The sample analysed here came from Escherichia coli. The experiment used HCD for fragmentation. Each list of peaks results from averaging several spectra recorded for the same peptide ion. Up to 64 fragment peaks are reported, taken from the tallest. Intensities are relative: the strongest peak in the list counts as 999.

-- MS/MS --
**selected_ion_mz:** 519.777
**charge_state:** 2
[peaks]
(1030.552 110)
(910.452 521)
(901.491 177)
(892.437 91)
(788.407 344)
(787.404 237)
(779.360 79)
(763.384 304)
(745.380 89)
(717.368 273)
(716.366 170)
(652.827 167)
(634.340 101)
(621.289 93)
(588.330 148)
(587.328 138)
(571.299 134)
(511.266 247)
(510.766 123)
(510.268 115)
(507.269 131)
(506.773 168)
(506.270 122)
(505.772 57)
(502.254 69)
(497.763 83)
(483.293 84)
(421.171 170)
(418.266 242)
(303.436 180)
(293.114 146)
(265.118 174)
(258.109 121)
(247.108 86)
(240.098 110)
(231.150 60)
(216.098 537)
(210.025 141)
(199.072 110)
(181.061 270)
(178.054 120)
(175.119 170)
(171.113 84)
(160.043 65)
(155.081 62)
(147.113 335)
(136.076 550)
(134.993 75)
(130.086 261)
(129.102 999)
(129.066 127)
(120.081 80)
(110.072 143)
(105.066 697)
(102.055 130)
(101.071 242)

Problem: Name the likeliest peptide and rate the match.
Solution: KFETDTGIK (firm, 99%)

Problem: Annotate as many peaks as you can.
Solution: y1 (147.11) | y4 (418.27) | y6 (634.34) | y7 (763.38) | y8 (910.45) | b5 (621.29) | b7 (779.36) | b8 (892.44) | y1-H2O (129.10) | y1-NH3 (130.09) | y7-H2O (745.38) | p-NH3²⁺ (511.27) | imm. E (102.06) | imm. F (120.08)

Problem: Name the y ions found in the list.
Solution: y1, y4, y6, y7 and y8.

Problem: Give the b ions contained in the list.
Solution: b5, b7 and b8.